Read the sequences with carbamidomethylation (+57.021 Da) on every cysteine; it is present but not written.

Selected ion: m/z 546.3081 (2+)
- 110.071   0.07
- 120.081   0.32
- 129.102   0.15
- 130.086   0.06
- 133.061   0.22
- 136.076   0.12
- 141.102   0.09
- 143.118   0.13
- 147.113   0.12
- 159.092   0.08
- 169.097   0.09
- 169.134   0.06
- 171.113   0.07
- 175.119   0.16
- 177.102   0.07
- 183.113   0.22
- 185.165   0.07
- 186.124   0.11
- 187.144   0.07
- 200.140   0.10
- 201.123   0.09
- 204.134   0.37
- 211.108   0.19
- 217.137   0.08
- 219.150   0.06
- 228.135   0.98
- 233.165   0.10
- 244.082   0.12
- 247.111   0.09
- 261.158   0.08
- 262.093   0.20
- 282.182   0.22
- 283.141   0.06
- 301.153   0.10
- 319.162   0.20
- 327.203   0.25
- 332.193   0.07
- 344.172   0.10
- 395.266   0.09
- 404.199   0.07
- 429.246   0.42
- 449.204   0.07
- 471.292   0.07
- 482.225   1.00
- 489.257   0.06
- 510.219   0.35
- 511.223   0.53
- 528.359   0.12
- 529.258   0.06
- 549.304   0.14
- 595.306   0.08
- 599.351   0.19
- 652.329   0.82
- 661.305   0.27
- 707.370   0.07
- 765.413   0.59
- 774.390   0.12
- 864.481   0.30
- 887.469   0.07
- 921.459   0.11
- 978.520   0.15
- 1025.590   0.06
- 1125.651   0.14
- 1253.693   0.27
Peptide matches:
* LNVLGIYDGK	near certain, 99%
Mods: none; Chemical formula: C50H82N12O15; Calculated mass: 1090.6023 Da; Mass error: -0.6 ppm; Bond coverage: 9 of 9; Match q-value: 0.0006; From protein: Melanoma-associated antigen B4 (Mageb4, A2A9R3); Location: 227-236; Taxon: Mus musculus; Specificity: one end was not made by the enzyme
Fragment assignments:
129.102  y1-H2O
130.086  y1-NH3
136.076  imm. Y
143.118  int(LG-CO)
147.113  y1
171.113  int(LG)
186.124  y2-H2O
200.140  a2
204.134  y2
211.108  b2-NH3
228.135  b2
301.153  y3-H2O
319.162  y3
327.203  b3
449.204  int(GIYD)
482.225  y4
595.306  y5
652.329  y6
765.413  y7
864.481  y8
978.520  y9

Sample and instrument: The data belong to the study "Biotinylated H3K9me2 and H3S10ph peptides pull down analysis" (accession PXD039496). Sampled organism(s): Mus musculus. Recorded for this sample: strain: EGFP-SSC cell line; material: spermatogonial stem cell lysate; treatment: H3K9me2 peptide bait; time: 48 h differentiation co-culture; extract: biotin-streptavidin peptide pull-down, on-bead digest. The proteins underwent trypsin digestion. The spectra were recorded on Orbitrap Fusion Lumos. Fragment peaks have been charge-reduced to 1+ wherever their charge could be determined.